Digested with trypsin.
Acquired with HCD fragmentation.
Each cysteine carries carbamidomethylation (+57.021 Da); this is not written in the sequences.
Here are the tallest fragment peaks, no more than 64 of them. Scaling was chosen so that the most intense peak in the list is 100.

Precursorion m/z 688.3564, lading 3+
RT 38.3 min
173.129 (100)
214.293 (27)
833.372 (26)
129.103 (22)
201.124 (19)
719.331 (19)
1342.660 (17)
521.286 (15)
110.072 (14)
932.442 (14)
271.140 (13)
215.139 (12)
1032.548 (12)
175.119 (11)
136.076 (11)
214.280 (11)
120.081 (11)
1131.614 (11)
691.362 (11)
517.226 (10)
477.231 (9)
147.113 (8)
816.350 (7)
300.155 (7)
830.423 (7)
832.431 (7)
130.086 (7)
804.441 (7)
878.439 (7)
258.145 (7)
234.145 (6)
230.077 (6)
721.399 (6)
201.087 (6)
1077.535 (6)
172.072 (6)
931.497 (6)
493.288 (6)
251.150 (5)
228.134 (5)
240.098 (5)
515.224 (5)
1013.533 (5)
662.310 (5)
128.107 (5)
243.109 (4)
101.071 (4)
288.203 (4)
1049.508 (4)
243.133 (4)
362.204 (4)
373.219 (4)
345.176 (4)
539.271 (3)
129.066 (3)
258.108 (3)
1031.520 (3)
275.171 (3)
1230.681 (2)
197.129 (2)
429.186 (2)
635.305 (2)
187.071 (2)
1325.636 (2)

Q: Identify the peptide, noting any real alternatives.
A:
  SLGNVIHPDVVVNGGQDQSK: near certain, 99%

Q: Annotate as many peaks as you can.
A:
101.071 → immonium Q
110.072 → immonium H
129.103 → y1-H2O
130.086 → y1-NH3
147.113 → y1
172.072 → internal GN
173.129 → a2
201.124 → b2
234.145 → y2
243.109 → internal GGQ
251.150 → internal IH
258.145 → b3
271.140 → internal GNV
345.176 → y3-NH3
362.204 → y3
477.231 → y4
662.310 → y6
719.331 → y7
721.399 → b7
816.350 → y8-NH3
833.372 → y8
932.442 → y9
1031.520 → y10
1032.548 → b10
1131.614 → b11
1230.681 → b12
1325.636 → y13-NH3
1342.660 → y13

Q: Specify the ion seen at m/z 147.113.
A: The m/z 147.113 peak is y1, meaning the last residue (K), charge 1+.

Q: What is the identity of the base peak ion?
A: Ion: a2. m/z: 173.129. Corresponds to the first 2 residues (SL), charge 1+, minus CO.